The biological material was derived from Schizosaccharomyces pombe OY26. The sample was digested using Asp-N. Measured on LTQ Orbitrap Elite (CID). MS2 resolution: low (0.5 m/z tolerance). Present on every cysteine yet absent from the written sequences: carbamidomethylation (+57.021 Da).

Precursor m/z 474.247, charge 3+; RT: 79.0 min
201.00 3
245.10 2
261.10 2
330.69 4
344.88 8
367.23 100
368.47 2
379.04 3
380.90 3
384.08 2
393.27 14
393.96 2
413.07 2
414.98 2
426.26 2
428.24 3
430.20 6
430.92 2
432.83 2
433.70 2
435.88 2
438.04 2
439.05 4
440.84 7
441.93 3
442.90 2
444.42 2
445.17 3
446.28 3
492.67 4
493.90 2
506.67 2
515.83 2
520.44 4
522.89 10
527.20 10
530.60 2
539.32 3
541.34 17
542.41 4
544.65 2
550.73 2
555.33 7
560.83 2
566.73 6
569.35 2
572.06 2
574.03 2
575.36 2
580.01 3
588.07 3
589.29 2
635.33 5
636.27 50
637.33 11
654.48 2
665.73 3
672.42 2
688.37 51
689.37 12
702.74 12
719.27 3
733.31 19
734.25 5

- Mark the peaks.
  344.88: b6++, 367.23: y6++, 393.27: b7++, 541.34: b5, 542.41: b5 isotope, 636.27: y5, 637.33: y5 isotope, 688.37: b6, 689.37: b6 isotope, 733.31: y6, 734.25: y6 isotope

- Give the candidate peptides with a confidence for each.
  DKIIAFPPGHYY (99%)

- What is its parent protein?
  Probable asparagine synthetase [glutamine-hydrolyzing] (asn1, P78753), residues 172 to 183.

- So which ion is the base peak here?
  Ion y6++ is the peak at m/z 367.23: the last 6 residues (PPGHYY), charge 2+.

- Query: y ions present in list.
  y5 and y6.